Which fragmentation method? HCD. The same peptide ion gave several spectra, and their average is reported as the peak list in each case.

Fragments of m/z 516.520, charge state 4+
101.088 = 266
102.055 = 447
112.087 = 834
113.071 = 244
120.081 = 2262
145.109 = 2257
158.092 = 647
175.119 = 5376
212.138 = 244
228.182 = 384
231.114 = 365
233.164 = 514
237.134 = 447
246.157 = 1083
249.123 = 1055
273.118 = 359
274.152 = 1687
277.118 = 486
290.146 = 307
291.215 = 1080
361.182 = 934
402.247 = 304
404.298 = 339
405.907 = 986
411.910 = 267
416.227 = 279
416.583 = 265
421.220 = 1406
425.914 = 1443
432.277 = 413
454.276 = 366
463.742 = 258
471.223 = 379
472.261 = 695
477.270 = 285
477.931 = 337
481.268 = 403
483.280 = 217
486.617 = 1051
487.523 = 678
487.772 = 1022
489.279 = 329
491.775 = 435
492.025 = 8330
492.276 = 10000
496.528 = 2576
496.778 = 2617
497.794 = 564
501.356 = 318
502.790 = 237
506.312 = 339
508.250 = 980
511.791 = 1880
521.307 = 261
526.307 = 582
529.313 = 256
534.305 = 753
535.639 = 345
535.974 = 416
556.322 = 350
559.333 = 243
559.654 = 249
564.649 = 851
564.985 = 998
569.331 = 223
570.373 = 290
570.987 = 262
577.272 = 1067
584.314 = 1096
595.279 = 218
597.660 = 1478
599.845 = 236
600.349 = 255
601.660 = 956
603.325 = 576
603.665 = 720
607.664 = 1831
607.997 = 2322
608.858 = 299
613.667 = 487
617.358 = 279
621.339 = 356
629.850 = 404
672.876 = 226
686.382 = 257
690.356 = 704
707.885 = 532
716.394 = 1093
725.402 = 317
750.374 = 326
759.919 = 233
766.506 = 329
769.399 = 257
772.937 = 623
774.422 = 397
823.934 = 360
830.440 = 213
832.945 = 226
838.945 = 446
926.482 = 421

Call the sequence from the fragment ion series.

In neutral form, the 4+ precursor at m/z 516.520 has a mass of 2062.051 Da.

y ions read from the C-terminal end; the starting point is water plus a proton (19.018):
y1 175.119: +156.101 = R
y2 290.146: +115.027 = D
y3 361.182: +71.036 = A
y4 508.250: +147.068 = F
Remaining mass between the last y ion and MH+: 1554.81 = an unresolved gap

b ladder from the N-terminus, baseline proton = 1.007:
b1 274.152: +273.145 = E with the terminal +144.10
b2 421.220: +147.068 = F
b3 534.305: +113.085 = L/I
b4 621.339: +87.034 = S
b5 750.374: +129.035 = E

Joining the ladders at b 750.374 and y 508.250: 805.44 = an unresolved gap

Reading, N- to C-terminus: (+144.10)-EFLSE<805.44>FADR (unresolved stretches are given as masses). L is written for L/I.

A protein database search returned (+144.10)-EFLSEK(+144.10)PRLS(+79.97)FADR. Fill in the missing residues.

805.44 = K(+144.10)PRLS(+79.97) (calculated 805.433)
Its calculated mass is 2062.049 Da, and the precursor gives 2062.051.

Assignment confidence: probable
Fragment assignments:
492.276,parent-H3PO4^4+ isotope
492.025,parent-H3PO4^4+
175.119,y1
120.081,immonium F
145.109,tag ion
511.791,b6^2+
274.152,b1
425.914,b8^3+
421.220,b2
716.394,y11-H3PO4^2+
246.157,a1
577.272,y5-H3PO4
508.250,y4
361.182,y3
112.087,immonium R-NH3
534.305,b3
690.356,y6-H3PO4
472.261,y8-H3PO4^2+
158.092,y1-NH3
772.937,y12-H3PO4^2+
603.325,b4-H2O
102.055,immonium E
629.850,b8-NH3^2+
273.118,y2-NH3
621.339,b4
506.312,a3
489.279,int SEK(+144.10)
750.374,b5
290.146,y2
769.399,b10-H2O^2+
502.790,b6-H2O^2+
672.876,y10-H3PO4^2+